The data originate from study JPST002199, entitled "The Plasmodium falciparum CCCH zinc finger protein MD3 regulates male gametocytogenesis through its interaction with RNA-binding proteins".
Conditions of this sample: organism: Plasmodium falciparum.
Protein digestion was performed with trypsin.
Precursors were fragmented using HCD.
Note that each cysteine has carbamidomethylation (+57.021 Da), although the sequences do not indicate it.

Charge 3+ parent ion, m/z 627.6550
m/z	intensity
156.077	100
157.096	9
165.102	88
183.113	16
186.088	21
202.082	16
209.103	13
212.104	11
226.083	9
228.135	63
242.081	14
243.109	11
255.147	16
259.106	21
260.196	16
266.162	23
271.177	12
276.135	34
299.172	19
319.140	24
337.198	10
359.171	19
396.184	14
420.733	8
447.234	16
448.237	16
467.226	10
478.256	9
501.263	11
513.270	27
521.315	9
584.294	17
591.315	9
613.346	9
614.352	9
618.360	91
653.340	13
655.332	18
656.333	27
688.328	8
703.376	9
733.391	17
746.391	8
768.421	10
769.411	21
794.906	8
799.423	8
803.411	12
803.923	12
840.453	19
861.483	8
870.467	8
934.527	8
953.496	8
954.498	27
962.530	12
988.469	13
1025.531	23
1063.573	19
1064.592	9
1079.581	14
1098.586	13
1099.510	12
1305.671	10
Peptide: FQNSVNQTTKDPNFLK [0.99]
Mods: none | Elemental formula: C83H129N23O27 | Error: +0.2 ppm | Intensity explained: 25% | Bond coverage: 10 of 15
Interpreted peaks:
259.106: b2-17
260.196: y2
276.135: b2
359.171: int. PNF
521.315: y4
618.360: y5
653.340: y11(2+)
733.391: y6
746.391: y13(2+)
794.906: y14-17(2+)
803.411: y14(2+)
861.483: y7
962.530: y8
1063.573: y9
1305.671: y11